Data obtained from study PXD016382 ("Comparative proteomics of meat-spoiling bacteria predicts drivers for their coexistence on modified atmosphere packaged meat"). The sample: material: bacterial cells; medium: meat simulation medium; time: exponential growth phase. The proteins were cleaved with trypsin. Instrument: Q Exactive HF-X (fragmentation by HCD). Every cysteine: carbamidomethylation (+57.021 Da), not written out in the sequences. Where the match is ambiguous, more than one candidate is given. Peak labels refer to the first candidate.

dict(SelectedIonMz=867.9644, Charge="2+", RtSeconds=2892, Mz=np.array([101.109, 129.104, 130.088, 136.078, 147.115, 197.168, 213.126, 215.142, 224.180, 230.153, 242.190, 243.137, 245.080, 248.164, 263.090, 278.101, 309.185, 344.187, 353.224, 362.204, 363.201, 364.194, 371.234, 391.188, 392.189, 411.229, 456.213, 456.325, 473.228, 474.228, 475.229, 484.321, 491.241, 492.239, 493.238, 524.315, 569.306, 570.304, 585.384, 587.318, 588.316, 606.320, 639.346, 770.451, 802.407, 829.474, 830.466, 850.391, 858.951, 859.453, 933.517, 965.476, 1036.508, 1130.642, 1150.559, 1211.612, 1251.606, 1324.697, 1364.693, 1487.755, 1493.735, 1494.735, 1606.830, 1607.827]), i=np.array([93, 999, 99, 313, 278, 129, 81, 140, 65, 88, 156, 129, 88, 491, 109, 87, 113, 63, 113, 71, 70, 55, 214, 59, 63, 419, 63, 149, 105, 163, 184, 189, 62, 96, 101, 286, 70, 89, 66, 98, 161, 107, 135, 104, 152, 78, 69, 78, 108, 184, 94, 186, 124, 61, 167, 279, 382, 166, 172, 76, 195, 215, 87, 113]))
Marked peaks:
  101.11 a1
  129.10 y1-H2O
  130.09 y1-NH3
  136.08 Imm-Y
  147.12 y1
  215.14 internal IT
  224.18 b2-H2O
  230.15 y2-H2O
  242.19 b2
  243.14 internal LE
  248.16 y2
  344.19 internal EIT
  353.22 b3-H2O
  371.23 b3
  392.19 internal YDI
  411.23 y3
  456.33 a4
  484.32 b4
  493.24 internal DIYT
  524.32 y4
  639.35 y5
  770.45 b7
  802.41 y6
  858.95 parent-H2O(2+)
  859.45 parent-NH3(2+)
  933.52 b8
  965.48 y7
  1036.51 y8
  1150.56 y9
  1211.61 b10
  1251.61 y10
  1324.70 b11
  1364.69 y11
  1487.76 b12
  1493.74 y12
  1494.74 y12+i
  1606.83 y13
  1607.83 y13+i
Best hit: KLEITNAYYDIYTK
Reliability: 0.99
Calculated mass: 1733.8876 Da; Bonds covered: 13 of 13; From protein: Uncharacterized protein (CKN69_04180, A0A7Z8G6F3)